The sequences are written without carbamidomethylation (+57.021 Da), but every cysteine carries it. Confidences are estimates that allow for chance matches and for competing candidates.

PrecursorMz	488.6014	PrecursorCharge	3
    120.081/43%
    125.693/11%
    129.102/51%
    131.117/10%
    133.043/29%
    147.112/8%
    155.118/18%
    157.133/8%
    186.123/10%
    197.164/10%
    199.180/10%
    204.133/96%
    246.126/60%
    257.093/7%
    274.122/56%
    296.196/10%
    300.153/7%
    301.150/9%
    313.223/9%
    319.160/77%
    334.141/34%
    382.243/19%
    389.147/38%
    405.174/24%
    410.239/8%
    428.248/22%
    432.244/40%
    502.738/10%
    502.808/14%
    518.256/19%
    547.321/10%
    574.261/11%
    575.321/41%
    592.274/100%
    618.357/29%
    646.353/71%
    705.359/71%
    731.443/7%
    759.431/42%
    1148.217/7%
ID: KLADFALLCLDGK - almost certain, 99%
Mods: only the fixed ones | Molecular formula: C66H110N16O19S | Theoretical neutral mass: 1462.7854 Da | Bonds covered: 10 of 12 | Protein's organism: Homo sapiens | Cleavage: one end was not made by the enzyme
Ion assignments: 147.112 [y1] | 204.133 [y2] | 319.160 [y3] | 432.244 [y4] | 592.274 [y5] | 705.359 [y6] | 313.223 [b3] | 428.248 [b4] | 575.321 [b5] | 646.353 [b6] | 759.431 [b7] | 129.102 [y1-18] | 186.123 [y2-18] | 301.150 [y3-18] | 574.261 [y5-18] | 296.196 [b3-17] | 410.239 [b4-18] | 547.321 [a5] | 618.357 [a6] | 731.443 [a7] | 246.126 [internal-LC-28] | 274.122 [internal-LC] | 300.153 [internal-LAD] | 334.141 [internal-ADF] | 389.147 [internal-CLD] | 405.174 [internal-ADFA] | 120.081 [imm F] | 133.043 [imm C(cam)]

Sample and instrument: Species listed for the study: Mycobacterium tuberculosis and Homo sapiens. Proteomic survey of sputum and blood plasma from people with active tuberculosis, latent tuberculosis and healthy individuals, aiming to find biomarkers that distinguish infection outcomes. Proteins were cut into peptides with trypsin. Fragment spectra were generated by HCD and measured on Q Exactive.